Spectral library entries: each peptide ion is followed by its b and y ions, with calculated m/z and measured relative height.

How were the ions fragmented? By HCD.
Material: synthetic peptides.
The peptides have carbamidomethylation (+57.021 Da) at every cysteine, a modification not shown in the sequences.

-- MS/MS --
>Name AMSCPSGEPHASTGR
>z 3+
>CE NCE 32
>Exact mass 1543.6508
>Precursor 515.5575
mz;abundance;ion
175.119;5;y1
203.085;14;b2
290.117;5;b3
314.662;4;y6++
333.188;3;y3
363.188;18;y7++
420.220;6;y4
456.220;5;y9++
491.257;12;y5
499.736;13;y10++
548.263;100;y11++
628.278;9;y12++
671.794;9;y13++
725.369;39;y7
854.411;2;y8
911.433;7;y9
998.465;6;y10
1095.518;18;y11

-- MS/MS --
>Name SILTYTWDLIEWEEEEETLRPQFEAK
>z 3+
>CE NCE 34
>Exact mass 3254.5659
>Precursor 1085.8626
mz;abundance;ion
147.113;15;y1
201.123;100;b2
218.150;18;y2
314.207;21;b3
360.190;9;y6++
415.255;17;b4
494.261;7;y4
719.372;33;y6
875.473;16;y7
988.557;9;y8
1025.474;10;y16++
1089.605;15;y9
1218.648;16;y10
1347.690;25;y11
1476.733;14;y12
1605.776;18;y13
1734.818;19;y14
1920.897;9;y15

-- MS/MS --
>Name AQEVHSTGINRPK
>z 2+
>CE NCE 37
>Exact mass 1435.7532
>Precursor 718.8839
mz;abundance;ion
200.103;60;b2
244.166;10;y2
329.146;56;b3
428.214;10;b4
505.281;33;y9++
554.815;10;y10++
565.273;18;b5
684.415;15;y6
785.463;43;y7
872.495;100;y8
1009.554;72;y9
1237.665;21;y11

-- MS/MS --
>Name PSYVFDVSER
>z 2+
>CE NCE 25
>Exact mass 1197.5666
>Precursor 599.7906
mz;abundance;ion
175.119;5;y1
185.092;34;b2
304.162;2;y2
348.155;40;b3
391.194;8;y3
447.224;25;b4
490.262;18;y4
507.748;3;y8++
594.292;5;b5
605.289;28;y5
709.319;7;b6
752.357;100;y6
808.388;1;b7
851.426;52;y7
1014.489;64;y8
1101.521;57;y9

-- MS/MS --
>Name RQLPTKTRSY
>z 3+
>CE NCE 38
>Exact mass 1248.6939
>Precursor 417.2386
mz;abundance;ion
182.081;3;y1
199.629;1;b3++
248.156;1;b4++
269.113;4;y2
285.167;86;b2
327.682;1;y5++
378.206;1;y6++
398.251;100;b3
413.251;1;b7++
425.214;7;y3
426.732;2;y7++
491.301;11;b8++
495.304;1;b4
526.262;63;y4
534.817;1;b9++
596.352;7;b5
654.357;46;y5
724.446;1;b6
755.405;36;y6
852.457;15;y7
965.541;1;y8

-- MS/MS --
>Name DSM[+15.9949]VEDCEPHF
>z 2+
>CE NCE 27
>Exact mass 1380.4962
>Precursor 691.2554
mz;abundance;ion
166.086;4;y1
203.066;3;b2
303.145;8;y2
350.102;88;b3
400.198;47;y3
449.170;24;b4
467.174;1;y7++
516.708;2;y8++
529.241;8;y4
578.213;10;b5
590.226;28;y9++
633.742;5;y10++
689.271;23;y5
693.240;3;b6
804.298;50;y6
853.270;2;b7
933.341;100;y7
1032.409;53;y8
1179.445;2;y9

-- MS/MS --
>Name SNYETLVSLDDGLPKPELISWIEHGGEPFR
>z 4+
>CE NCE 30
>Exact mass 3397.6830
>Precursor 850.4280
mz;abundance;ion
175.119;9;y1
202.082;68;b2
365.146;27;b3
400.196;14;y7++
419.240;13;y3
464.717;3;y8++
494.188;11;b4
521.259;5;y9++
595.236;10;b5
605.304;4;y5
614.299;6;y10++
657.815;6;y11++
662.326;25;y6
702.377;3;y18+++
759.727;6;y20+++
798.069;8;y21+++
799.385;15;y7
835.764;12;y22+++
864.775;64;y23+++
865.436;100;b16++
883.947;20;y15++
897.797;51;y24+++
928.427;16;y8
935.492;22;y25+++
969.175;29;y26+++
996.521;38;y17++
1007.504;7;b9
1012.189;9;y27+++
1041.511;9;y9
1066.543;9;y28+++
1081.573;11;y19++
1139.087;7;y20++
1196.600;9;y21++
1253.142;5;y22++
1296.658;15;y23++
1314.623;6;y11

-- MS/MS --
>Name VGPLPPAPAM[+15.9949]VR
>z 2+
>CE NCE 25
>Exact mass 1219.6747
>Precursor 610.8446
mz;abundance;ion
157.097;1;b2
254.150;14;b3
367.234;23;b4
379.205;1;y7++
427.731;100;y8++
464.287;7;b5
484.273;1;y9++
532.800;7;y10++
561.310;5;y11++
589.313;3;y5
632.377;2;b7
660.350;1;y6
757.403;14;y7
854.455;80;y8
967.539;2;y9
1046.570;1;b11
1064.592;1;y10

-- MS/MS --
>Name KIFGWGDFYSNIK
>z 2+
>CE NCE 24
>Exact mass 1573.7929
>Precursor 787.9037
mz;abundance;ion
147.113;19;y1
242.186;24;b2
260.197;11;y2
374.240;5;y3
389.255;14;b3
446.276;10;b4
461.272;14;y4
624.335;5;y5
632.355;20;b5
658.309;7;b11++
667.314;17;y11++
714.851;5;b12++
723.856;8;y12++
771.404;23;y6
804.404;15;b7
886.430;5;y7
943.452;48;y8
951.472;6;b8
1114.536;4;b9
1129.531;16;y9
1186.553;37;y10
1315.611;18;b11
1333.621;100;y11
1428.695;15;b12
1446.705;22;y12

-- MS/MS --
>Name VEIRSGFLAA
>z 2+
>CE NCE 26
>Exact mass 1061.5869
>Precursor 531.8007
mz;abundance;ion
161.092;53;y2
229.118;19;b2
274.176;4;y3
342.202;2;b3
395.216;6;b7++
451.758;16;b8++
478.266;2;y5
487.277;5;b9++
498.303;2;b4
642.357;4;b6
721.399;4;y7
789.425;54;b7
834.483;16;y8
902.509;100;b8
963.526;4;y9
973.547;12;b9

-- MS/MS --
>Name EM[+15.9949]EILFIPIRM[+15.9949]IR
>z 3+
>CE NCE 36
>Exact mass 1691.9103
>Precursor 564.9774
mz;abundance;ion
175.119;25;y1
277.085;18;b2
288.203;3;y2
401.242;19;y6++
406.128;5;b3
457.784;16;y7++
531.318;50;y8++
587.860;100;y9++
644.402;31;y10++
708.923;41;y11++
801.476;5;y6

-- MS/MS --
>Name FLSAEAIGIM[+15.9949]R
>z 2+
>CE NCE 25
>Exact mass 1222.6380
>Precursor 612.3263
mz;abundance;ion
175.119;2;y1
261.160;45;b2
303.176;1;y5++
322.154;5;y2
348.192;13;b3
403.215;1;y7++
419.229;3;b4
435.238;5;y3
438.734;1;y8++
482.250;5;y9++
492.260;48;y4
538.792;4;y10++
548.271;6;b5
605.344;26;y5
619.309;11;b6
676.381;31;y6
732.393;5;b7
789.414;2;b8
805.424;28;y7
876.461;19;y8
902.498;1;b9
963.493;100;y9
1049.534;1;b10
1076.577;3;y10

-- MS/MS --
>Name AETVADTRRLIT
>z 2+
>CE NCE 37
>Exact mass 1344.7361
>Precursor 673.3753
mz;abundance;ion
120.066;6;y1
201.087;65;b2
233.150;3;y2
302.135;51;b3
380.245;100;y6++
401.203;5;b4
437.759;3;y7++
472.240;1;b5
473.277;3;y8++
500.762;42;b9++
502.335;9;y4
522.812;15;y9++
557.304;23;b10++
573.336;44;y10++
587.267;1;b6
613.846;29;b11++
637.857;7;y11++
658.436;2;y5
759.484;10;y6
844.416;3;b8
874.510;2;y7
945.548;6;y8
1044.616;2;y9
1113.601;1;b10
1145.664;2;y10